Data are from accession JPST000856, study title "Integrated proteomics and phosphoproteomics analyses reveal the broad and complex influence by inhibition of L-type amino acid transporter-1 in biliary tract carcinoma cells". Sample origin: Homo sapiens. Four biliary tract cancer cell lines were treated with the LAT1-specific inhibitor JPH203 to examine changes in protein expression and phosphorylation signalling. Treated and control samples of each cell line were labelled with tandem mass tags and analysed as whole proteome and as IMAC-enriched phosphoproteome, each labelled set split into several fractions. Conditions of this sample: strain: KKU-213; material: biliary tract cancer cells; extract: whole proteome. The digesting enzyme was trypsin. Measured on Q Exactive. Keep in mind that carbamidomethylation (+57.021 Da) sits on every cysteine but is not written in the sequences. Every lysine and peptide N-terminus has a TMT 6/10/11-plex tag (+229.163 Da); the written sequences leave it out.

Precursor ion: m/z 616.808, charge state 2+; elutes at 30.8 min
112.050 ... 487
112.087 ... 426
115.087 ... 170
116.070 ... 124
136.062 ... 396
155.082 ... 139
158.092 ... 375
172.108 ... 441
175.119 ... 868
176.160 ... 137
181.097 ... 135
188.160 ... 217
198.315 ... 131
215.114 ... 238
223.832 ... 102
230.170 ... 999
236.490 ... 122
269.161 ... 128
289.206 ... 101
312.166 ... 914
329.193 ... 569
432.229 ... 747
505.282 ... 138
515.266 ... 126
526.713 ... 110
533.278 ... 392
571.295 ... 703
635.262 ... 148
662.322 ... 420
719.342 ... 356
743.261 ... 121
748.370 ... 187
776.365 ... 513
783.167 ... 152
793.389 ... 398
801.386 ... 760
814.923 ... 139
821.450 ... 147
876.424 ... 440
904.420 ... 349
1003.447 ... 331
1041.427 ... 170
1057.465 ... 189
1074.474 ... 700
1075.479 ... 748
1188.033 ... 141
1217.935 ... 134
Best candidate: SDTEGGQPGR
Assignment confidence: high, 99%
Mods: only the fixed ones
Molecular formula: C46[13C]4H82N15[15N]O20
Calculated monoisotopic mass: 1231.5996 Da
Bond coverage: 7 of 9
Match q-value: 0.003
From protein: Apoptotic chromatin condensation inducer in the nucleus (ACIN1, Q9UKV3)
Location: 838-847
Protein's organism: Homo sapiens
Measured neutral mass: 1231.601 Da
Specificity: one end was not made by the enzyme
Marked peaks:
mz,ion
175.119,y1 +R
329.193,y3 +PG
571.295,y6 +GGQ
801.386,y8 +TE
432.229,b2 +SD
533.278,b3 +T
662.322,b4 +E
719.342,b5 +G
776.365,b6 +G
904.420,b7 +Q
158.092,y1-NH3
215.114,y2-NH3
312.166,y3-NH3
515.266,b3-H2O
289.206,a1
505.282,a3
748.370,a6
876.424,a7
155.082,PG internal
112.087,Imm-R-NH3
230.170,whole tag